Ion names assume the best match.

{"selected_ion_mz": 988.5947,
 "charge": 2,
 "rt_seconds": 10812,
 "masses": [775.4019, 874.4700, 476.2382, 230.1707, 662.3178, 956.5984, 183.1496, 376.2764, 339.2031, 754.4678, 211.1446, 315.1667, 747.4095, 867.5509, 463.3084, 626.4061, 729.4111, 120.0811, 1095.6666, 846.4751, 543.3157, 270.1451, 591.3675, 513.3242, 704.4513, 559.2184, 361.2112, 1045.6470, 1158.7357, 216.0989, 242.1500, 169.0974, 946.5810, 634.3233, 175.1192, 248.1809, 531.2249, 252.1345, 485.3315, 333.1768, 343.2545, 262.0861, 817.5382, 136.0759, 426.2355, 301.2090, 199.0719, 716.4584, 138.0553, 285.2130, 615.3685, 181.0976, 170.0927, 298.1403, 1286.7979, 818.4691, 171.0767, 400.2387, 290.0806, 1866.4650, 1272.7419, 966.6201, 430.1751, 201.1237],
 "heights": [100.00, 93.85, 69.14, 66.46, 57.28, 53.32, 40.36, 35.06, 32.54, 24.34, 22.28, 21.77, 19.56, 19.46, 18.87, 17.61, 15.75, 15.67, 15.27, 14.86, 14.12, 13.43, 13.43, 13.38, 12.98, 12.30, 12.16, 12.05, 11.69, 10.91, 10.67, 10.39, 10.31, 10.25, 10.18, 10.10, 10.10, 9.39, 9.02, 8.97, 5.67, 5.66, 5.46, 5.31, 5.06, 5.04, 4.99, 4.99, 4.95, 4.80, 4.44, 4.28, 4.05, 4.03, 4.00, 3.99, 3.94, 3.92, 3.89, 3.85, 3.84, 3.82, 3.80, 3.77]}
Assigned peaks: 376.2764 (y1), 463.3084 (y2), 591.3675 (y3), 704.4513 (y4), 817.5382 (y5), 946.5810 (y6), 1045.6470 (y7), 1158.7357 (y8), 1286.7979 (y9), 818.4691 (b5), 1272.7419 (b9), 400.2387 (b2-CH4SO), 513.3242 (b3-CH4SO), 626.4061 (b4-CH4SO), 754.4678 (b5-CH4SO), 867.5509 (b6-CH4SO), 966.6201 (b7-CH4SO), 1095.6666 (b8-CH4SO), 956.5984 (precursor-CH4SO^2), 230.1707 (cleaved tag)
Likeliest peptide: [+229.1629]-M[+15.9949]SLLQLVEILQSK[+229.1629] (90%)
Modified residues: a TMT 6/10/11-plex tag on the N-terminus, oxidation on M1 and a TMT 6/10/11-plex tag on K13 | Chemical formula: C83[13C]8H160N18[15N]2O25S | Bond coverage: 9 of 12 | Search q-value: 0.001 | From protein: Unconventional myosin-Ic (MYO1C, O00159) | Species: Homo sapiens | Stretches of unproven order: M1-L4

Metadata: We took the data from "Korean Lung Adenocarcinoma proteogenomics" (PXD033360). The analysed material came from Homo sapiens. Sample conditions: material: lung tissue; clinical group: never-smoker lung adenocarcinoma without EGFR or ALK alteration; extract: tryptic peptides, high-pH reversed-phase fraction, global proteome; fraction: 8. For digestion, trypsin was used. Instrument: Q Exactive (fragmentation by HCD).